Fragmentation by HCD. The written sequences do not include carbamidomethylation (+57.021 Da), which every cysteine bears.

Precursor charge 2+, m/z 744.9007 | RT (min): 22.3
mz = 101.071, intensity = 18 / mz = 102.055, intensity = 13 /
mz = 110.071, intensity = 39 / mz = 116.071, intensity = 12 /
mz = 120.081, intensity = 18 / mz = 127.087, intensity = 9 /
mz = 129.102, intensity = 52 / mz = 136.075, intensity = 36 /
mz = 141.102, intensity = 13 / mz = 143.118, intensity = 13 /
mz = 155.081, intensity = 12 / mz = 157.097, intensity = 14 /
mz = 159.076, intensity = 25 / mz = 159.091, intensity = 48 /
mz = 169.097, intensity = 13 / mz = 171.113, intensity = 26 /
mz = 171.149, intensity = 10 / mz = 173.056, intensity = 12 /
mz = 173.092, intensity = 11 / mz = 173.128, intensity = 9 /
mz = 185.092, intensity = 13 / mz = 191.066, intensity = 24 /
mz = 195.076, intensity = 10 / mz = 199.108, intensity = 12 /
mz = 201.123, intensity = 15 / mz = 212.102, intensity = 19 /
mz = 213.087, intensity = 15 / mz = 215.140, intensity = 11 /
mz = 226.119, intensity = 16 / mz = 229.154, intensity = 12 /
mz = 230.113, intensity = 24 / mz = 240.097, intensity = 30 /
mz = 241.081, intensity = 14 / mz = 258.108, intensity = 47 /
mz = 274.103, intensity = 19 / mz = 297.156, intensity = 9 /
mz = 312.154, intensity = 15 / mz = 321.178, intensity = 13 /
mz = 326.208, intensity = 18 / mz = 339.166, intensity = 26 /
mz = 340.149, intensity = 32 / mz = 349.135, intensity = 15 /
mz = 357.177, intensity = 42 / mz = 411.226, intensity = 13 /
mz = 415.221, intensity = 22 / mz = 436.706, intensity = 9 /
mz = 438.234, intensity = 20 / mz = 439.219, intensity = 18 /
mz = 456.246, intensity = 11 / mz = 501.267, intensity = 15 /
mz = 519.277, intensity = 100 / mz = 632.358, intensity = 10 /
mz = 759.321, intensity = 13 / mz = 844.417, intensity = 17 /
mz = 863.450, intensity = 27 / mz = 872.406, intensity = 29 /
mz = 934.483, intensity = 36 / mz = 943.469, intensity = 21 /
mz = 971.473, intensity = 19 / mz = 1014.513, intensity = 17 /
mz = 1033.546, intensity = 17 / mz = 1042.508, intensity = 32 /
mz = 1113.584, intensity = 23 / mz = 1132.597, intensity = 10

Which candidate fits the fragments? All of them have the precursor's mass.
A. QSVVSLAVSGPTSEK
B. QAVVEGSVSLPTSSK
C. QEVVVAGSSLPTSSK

C: QEVVVAGSSLPTSSK. Per candidate, the matched b and y ions number 2 for A, 3 for B and 9 for C.

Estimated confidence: very strong
Ion assignments: 101.071 a1; 102.055 imm. E; 129.102 y1-H2O; 230.113 a2; 240.097 b2-H2O; 241.081 b2-NH3; 258.108 b2; 321.178 y3; 339.166 b3-H2O; 340.149 b3-NH3; 357.177 b3; 438.234 b4-H2O; 439.219 b4-NH3; 456.246 b4; 501.267 y5-H2O; 519.277 y5; 632.358 y6; 863.450 y9; 934.483 y10; 1033.546 y11